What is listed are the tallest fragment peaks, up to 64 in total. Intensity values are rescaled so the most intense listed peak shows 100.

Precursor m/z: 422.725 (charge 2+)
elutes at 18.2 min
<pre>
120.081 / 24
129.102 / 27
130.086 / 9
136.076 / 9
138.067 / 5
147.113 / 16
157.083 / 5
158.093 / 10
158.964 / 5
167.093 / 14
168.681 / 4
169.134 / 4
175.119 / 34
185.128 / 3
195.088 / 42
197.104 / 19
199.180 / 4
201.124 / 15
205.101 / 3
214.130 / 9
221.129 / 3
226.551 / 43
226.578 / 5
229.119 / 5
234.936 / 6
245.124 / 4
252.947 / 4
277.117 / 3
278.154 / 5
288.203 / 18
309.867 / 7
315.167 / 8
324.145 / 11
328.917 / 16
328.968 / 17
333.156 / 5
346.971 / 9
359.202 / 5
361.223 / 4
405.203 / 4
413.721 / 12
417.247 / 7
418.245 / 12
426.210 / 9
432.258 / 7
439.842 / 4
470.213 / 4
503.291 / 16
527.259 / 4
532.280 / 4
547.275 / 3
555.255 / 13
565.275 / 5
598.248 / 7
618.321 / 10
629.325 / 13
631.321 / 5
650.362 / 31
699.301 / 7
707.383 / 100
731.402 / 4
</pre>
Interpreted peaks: 175.119: y1, 432.258: y4, 503.291: y5, 650.362: y6, 707.383: y7, 195.088: b2, 470.213: b5, 158.093: y1-NH3, 245.124: y2-NH3, 324.145: b3-H2O, 167.093: a2, 413.721: p-H2O++, 201.124: int(IS), 333.156: int(GFAG), 120.081: imm F
Best hit: HGFAGISR
How sure: 99%
Chemical formula: C37H57N13O10
Backbone bonds with an ion: 6 of 7
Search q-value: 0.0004
Precursor neutral mass: 843.435 Da

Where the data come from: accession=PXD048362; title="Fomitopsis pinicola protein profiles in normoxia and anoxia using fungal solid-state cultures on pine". Sample source (organism): Fomitopsis pinicola. The enzyme used for digestion was trypsin. Acquisition instrument: Orbitrap Exploris 480.